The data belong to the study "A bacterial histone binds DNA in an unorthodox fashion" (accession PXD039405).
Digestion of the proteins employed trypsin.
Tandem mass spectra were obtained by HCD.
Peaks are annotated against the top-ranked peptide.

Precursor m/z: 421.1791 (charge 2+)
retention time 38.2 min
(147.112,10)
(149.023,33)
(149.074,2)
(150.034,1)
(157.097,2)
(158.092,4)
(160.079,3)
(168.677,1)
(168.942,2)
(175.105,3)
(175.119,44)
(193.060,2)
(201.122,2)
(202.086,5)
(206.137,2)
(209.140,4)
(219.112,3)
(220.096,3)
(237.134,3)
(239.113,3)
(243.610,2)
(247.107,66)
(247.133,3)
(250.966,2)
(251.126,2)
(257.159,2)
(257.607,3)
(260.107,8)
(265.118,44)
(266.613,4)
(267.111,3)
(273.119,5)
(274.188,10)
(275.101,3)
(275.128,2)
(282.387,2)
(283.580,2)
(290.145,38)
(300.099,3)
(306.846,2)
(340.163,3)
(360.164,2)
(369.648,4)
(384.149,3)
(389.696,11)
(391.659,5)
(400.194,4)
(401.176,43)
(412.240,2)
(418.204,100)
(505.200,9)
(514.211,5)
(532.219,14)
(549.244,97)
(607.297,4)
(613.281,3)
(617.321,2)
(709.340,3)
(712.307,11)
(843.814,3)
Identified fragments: 175.119 = y1 +R, 290.145 = y2 +D, 418.204 = y4 +AG, 712.307 = y6 +FM[+15.9949], 158.092 = y1-NH3, 273.119 = y2-NH3, 400.194 = y4-H2O, 401.176 = y4-NH3
Rank 1: EFM[+15.9949]AGDR
Confidence: 95%
Modifications: oxidation on M3 | Molecular formula: C34H52N10O13S | Calculated monoisotopic mass: 840.3436 Da | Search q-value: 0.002 | From protein: Uncharacterized ABC transporter permease YbbP (ybbP, P77504) | Location: 49-55 | Precursor neutral mass: 840.344 Da